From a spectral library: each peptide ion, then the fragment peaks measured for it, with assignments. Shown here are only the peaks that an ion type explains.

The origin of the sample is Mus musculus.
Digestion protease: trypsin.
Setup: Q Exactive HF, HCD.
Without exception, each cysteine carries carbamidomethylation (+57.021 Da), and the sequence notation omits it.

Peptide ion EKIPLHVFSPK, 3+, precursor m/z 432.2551
102.055 = 7 (a1+),
110.072 = 57 (immonium H),
120.081 = 41 (immonium F),
129.102 = 100 (y1-H2O+),
130.087 = 9 (y1-NH3+),
147.113 = 15 (y1+),
183.149 = 29 (internal-IP-CO),
211.144 = 12 (internal-IP),
226.155 = 12 (y2-H2O+),
237.134 = 7 (internal-HV),
240.134 = 57 (b2-H2O+),
244.166 = 38 (y2+),
251.149 = 4 (internal-LH),
331.197 = 17 (y3+),
348.203 = 11 (internal-PLH),
350.711 = 9 (b6-H2O++),
353.218 = 32 (b3-H2O+),
357.700 = 40 (y6++),
371.232 = 7 (b3+),
414.243 = 8 (y7++),
426.251 = 14 (parent-H2O+++),
447.273 = 7 (internal-PLHV),
450.271 = 10 (b4-H2O+),
453.764 = 6 (y8-H2O++),
460.256 = 6 (y4-H2O+),
462.768 = 58 (y8++),
471.233 = 9 (internal-HVFS),
478.266 = 22 (y4+),
519.312 = 10 (y9++),
563.356 = 14 (b5-H2O+),
577.334 = 29 (y5+),
681.374 = 12 (internal-PLHVFS),
700.414 = 9 (b6-H2O+),
714.392 = 34 (y6+),
827.474 = 11 (y7+),
924.531 = 8 (y8+)
Estimated confidence: very strong

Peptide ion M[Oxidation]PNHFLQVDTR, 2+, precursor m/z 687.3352
101.071 = 13 (immonium Q),
110.072 = 25 (immonium H),
175.119 = 16 (y1+),
181.097 = 34 (b2-CH4SO+),
276.166 = 100 (y2+),
508.269 = 13 (y8++),
618.322 = 9 (y5+),
655.337 = 16 (parent-CH4SO++),
655.841 = 21 (parent-CH4SO++ isotope),
731.404 = 22 (y6+),
878.469 = 24 (y7+),
1015.541 = 13 (y8+),
1034.507 = 11 (b9-CH4SO+),
1098.493 = 9 (b9+),
1129.575 = 7 (y9+)
Estimated confidence: very strong

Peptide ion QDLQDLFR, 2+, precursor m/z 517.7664
84.045 = 20 (immonium Q-NH3),
86.097 = 100 (immonium L/I),
88.040 = 3 (immonium D),
101.071 = 18 (a1+),
120.081 = 23 (immonium F),
158.092 = 4 (y1-NH3+),
175.119 = 29 (y1+),
216.098 = 7 (a2+),
226.082 = 21 (b2-H2O+),
227.064 = 9 (b2-NH3+),
242.149 = 7 (internal-LQ),
244.092 = 16 (b2+),
305.162 = 5 (y2-NH3+),
322.186 = 22 (y2+),
330.676 = 6 (y5-H2O++),
339.165 = 8 (b3-H2O+),
340.148 = 11 (b3-NH3+),
357.177 = 11 (b3+),
387.710 = 3 (y6-NH3++),
435.271 = 39 (y3+),
467.226 = 3 (b4-H2O+),
508.761 = 49 (parent-H2O++),
533.270 = 3 (y4-NH3+),
550.297 = 39 (y4+),
582.250 = 14 (b5-H2O+),
583.238 = 3 (b5-NH3+),
660.347 = 5 (y5-H2O+),
661.330 = 22 (y5-NH3+),
678.355 = 31 (y5+),
791.437 = 22 (y6+),
906.459 = 9 (y7+)
Estimated confidence: very strong

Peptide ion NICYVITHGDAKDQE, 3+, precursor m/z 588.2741
133.043 = 8 (immonium C(cam)),
136.076 = 11 (immonium Y),
200.139 = 100 (a2+),
211.107 = 4 (b2-NH3+),
215.138 = 7 (internal-IT),
228.134 = 15 (b2+),
235.144 = 6 (internal-YV-CO),
244.092 = 7 (internal-DQ),
258.108 = 7 (y2-H2O+),
259.093 = 7 (y2-NH3+),
263.140 = 5 (internal-YV),
296.106 = 27 (internal-CY-CO),
324.101 = 24 (internal-CY),
388.165 = 6 (b3+),
391.147 = 4 (y3+),
423.169 = 27 (internal-CYV),
450.197 = 9 (y8++),
500.722 = 5 (y9++),
501.225 = 5 (y9++ isotope),
519.242 = 5 (y4+),
557.262 = 8 (y10++),
590.277 = 10 (y5+),
606.798 = 7 (y11++),
688.328 = 9 (y12++),
745.303 = 3 (y7-NH3+),
759.823 = 3 (y13-NH3++),
762.327 = 20 (y7+),
768.348 = 12 (y13++),
899.387 = 17 (y8+),
1000.431 = 19 (y9+),
1113.512 = 9 (y10+),
1212.580 = 5 (y11+)
Estimated confidence: very strong

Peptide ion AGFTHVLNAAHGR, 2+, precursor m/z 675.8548
101.071 = 18 (a2+),
110.071 = 28 (immonium H),
120.081 = 25 (immonium F),
175.119 = 16 (y1+),
232.139 = 9 (y2+),
338.182 = 11 (internal-THV),
440.230 = 10 (y4+),
486.248 = 25 (a5+),
487.770 = 19 (y9++),
496.233 = 10 (b5-H2O+),
514.239 = 19 (b5+),
538.288 = 10 (y10++),
585.313 = 11 (a6+),
613.307 = 27 (b6+),
625.320 = 34 (y6+),
640.331 = 16 (y12++),
666.851 = 16 (parent-H2O++),
667.336 = 29 (parent-NH3++),
738.400 = 100 (y7+),
837.468 = 66 (y8+),
974.529 = 27 (y9+)
Estimated confidence: very strong

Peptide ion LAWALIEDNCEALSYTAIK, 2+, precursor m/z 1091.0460
159.092 = 75 (immonium W),
185.127 = 15 (b2+),
227.174 = 12 (internal-LI),
258.123 = 38 (internal-AW),
298.211 = 21 (internal-ALI),
329.159 = 29 (internal-AWA),
331.231 = 11 (y3+),
371.206 = 60 (b3+),
414.250 = 15 (a4+),
432.282 = 23 (y4+),
442.244 = 98 (b4+),
484.289 = 12 (internal-WALI),
527.333 = 40 (a5+),
555.328 = 71 (b5+),
595.345 = 20 (y5+),
668.413 = 12 (b6+),
682.375 = 48 (y6+),
795.453 = 25 (y7+),
1155.571 = 24 (y10+),
1269.615 = 39 (y11+),
1367.624 = 13 (y12-NH3+),
1384.630 = 41 (y12+),
1495.661 = 19 (y13-H2O+),
1496.674 = 22 (y13-NH3+),
1513.682 = 100 (y13+),
1608.749 = 15 (y14-H2O+),
1626.770 = 73 (y14+),
1739.845 = 28 (y15+)
Estimated confidence: very strong